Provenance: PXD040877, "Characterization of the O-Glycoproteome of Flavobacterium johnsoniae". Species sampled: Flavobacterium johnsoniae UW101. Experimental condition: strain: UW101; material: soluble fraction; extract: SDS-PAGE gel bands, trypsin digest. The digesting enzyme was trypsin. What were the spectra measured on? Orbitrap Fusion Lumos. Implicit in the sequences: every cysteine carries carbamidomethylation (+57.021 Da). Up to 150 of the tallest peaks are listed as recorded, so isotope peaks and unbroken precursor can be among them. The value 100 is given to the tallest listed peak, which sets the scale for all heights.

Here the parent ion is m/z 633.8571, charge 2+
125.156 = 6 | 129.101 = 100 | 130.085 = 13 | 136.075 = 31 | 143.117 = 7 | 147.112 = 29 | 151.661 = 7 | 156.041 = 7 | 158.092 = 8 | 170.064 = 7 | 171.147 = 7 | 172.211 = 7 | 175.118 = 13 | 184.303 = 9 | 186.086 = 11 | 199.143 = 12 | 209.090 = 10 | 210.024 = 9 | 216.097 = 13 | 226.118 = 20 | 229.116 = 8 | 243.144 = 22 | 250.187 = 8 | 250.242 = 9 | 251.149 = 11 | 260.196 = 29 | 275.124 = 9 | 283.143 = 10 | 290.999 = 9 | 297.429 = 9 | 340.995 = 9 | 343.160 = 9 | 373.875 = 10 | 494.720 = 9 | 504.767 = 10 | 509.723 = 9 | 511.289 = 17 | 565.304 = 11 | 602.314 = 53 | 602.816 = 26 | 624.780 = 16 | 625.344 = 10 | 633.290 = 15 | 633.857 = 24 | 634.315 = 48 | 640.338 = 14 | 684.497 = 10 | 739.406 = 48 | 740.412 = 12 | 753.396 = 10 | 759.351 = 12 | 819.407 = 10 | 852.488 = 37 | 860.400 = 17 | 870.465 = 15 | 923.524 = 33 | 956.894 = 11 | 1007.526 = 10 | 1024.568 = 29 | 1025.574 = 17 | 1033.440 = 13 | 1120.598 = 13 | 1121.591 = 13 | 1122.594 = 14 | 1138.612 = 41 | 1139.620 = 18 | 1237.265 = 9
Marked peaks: 129.101 y1-H2O; 739.406 y6; 1138.612 y10; 852.488 y7; 923.524 y8; 1024.568 y9; 147.112 y1; 260.196 y2; 633.857 parent++; 243.144 b2; 226.118 b2-NH3; 1139.620 y10 isotope; 1025.574 y9 isotope; 511.289 y4; 870.465 b8; 640.338 y5; 1120.598 b10; 130.085 y1-NH3; 740.412 y6 isotope; 1007.526 b9; 625.344 parent-NH3++; 343.160 int. VEN
Peptide candidates: {"KNTAIVENHLK": 0.99}
Modified residues: none | Elemental formula: C55H95N17O17 | Share of listed intensity explained: 49% | Bond coverage: 10 of 10 | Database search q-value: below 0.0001